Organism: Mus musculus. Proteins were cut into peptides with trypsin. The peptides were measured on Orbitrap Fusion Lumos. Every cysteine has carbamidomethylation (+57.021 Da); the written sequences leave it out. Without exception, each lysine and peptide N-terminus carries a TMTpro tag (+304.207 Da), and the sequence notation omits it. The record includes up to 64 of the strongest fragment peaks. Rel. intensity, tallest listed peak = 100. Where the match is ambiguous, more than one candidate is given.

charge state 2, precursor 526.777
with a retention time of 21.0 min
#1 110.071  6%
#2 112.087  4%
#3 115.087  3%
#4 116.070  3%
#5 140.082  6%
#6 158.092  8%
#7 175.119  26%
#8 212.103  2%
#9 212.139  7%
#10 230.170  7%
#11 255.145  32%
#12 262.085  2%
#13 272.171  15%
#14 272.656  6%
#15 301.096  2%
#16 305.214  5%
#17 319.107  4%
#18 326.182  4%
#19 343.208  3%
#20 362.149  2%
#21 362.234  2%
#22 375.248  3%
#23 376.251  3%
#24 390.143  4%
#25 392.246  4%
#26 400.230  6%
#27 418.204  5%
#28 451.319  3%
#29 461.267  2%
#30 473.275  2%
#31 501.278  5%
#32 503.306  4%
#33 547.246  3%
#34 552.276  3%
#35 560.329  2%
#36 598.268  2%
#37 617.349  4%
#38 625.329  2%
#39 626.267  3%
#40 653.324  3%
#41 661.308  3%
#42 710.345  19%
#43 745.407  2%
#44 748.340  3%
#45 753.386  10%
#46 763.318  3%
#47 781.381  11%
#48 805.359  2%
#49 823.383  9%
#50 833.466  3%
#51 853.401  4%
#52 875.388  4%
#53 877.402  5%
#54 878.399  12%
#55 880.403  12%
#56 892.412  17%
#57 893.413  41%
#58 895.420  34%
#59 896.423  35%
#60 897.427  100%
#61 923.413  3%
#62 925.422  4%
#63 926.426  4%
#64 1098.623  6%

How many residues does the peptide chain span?
7 residues.

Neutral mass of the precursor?
The neutral mass is 1051.539 Da, from (m/z − 1.00728) × 2.

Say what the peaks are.
y1 175.119; y2 272.171; y3 343.208; y4 400.230; y5 501.278; y6 661.308; b1 392.246; b2 552.276; b3 653.324; b4 710.345; b5 781.381; y1-NH3 158.092; y2-NH3 255.145; y3-NH3 326.182; a3 625.329; a5 753.386; internal CTG-H2O 301.096; internal CTG 319.107; internal CTGA 390.143; immonium R-NH3 112.087; cleaved tag 305.214

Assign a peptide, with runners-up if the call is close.
1) SCTGAPR, confident, 99%

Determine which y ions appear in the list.
y1, y2, y3, y4, y5 and y6.